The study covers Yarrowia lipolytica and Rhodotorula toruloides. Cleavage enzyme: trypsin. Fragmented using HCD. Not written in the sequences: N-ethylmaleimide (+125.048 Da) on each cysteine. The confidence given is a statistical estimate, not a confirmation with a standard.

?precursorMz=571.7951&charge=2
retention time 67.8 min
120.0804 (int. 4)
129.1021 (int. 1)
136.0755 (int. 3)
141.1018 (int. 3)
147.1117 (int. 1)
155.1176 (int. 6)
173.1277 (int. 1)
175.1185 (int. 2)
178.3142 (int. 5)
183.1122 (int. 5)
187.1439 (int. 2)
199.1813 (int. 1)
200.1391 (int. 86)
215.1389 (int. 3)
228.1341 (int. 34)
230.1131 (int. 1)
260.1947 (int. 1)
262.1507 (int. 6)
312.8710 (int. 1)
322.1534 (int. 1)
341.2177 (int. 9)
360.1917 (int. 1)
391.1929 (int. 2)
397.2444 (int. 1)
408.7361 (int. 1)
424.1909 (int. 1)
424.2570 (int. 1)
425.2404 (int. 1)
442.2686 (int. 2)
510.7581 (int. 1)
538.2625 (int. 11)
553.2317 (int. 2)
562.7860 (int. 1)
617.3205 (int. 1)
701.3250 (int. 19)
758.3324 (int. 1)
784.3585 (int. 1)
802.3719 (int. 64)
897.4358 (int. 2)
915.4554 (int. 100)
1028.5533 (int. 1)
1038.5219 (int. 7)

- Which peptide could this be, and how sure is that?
  NIITYFESR, very strong, 99%

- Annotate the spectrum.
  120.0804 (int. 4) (imm. F)
129.1021 (int. 1) (?)
136.0755 (int. 3) (imm. Y)
141.1018 (int. 3) (?)
147.1117 (int. 1) (?)
155.1176 (int. 6) (?)
173.1277 (int. 1) (?)
175.1185 (int. 2) (y1)
178.3142 (int. 5) (?)
183.1122 (int. 5) (?)
187.1439 (int. 2) (internal IT-CO)
199.1813 (int. 1) (?)
200.1391 (int. 86) (a2)
215.1389 (int. 3) (internal IT)
228.1341 (int. 34) (b2)
230.1131 (int. 1) (?)
260.1947 (int. 1) (?)
262.1507 (int. 6) (y2)
312.8710 (int. 1) (?)
322.1534 (int. 1) (?)
341.2177 (int. 9) (b3)
360.1917 (int. 1) (?)
391.1929 (int. 2) (y3)
397.2444 (int. 1) (?)
408.7361 (int. 1) (?)
424.1909 (int. 1) (?)
424.2570 (int. 1) (b4-H2O)
425.2404 (int. 1) (b4-NH3)
442.2686 (int. 2) (b4)
510.7581 (int. 1) (?)
538.2625 (int. 11) (y4)
553.2317 (int. 2) (?)
562.7860 (int. 1) (prec-H2O++)
617.3205 (int. 1) (?)
701.3250 (int. 19) (y5)
758.3324 (int. 1) (?)
784.3585 (int. 1) (y6-H2O)
802.3719 (int. 64) (y6)
897.4358 (int. 2) (?)
915.4554 (int. 100) (y7)
1028.5533 (int. 1) (?)
1038.5219 (int. 7) (?)